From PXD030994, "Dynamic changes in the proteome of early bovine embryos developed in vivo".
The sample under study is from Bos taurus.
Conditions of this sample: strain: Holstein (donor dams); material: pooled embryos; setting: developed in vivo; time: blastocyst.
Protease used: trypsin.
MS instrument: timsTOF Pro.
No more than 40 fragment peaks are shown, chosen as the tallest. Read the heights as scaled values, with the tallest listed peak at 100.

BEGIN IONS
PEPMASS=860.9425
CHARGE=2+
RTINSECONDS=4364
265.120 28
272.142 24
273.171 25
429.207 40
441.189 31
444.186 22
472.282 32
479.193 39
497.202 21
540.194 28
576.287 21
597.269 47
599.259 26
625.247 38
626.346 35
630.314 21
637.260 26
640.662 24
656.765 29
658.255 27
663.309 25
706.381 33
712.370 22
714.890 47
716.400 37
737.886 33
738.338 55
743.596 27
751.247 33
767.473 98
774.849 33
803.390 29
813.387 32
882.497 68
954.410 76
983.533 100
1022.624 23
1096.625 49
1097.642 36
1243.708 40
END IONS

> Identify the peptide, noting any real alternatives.
YEQGFITDPVVLSPR - 99%

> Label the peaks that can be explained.
a2 = 265.120 | y4 = 472.282 | b5 = 625.247 | y13-NH3++ = 706.381 | y13++ = 714.890 | b6 = 738.338 | y7 = 767.473 | y8 = 882.497 | b8 = 954.410 | y9 = 983.533 | y10 = 1096.625 | y11 = 1243.708

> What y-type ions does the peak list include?
y4, y7, y8, y9, y10, y11 and y13.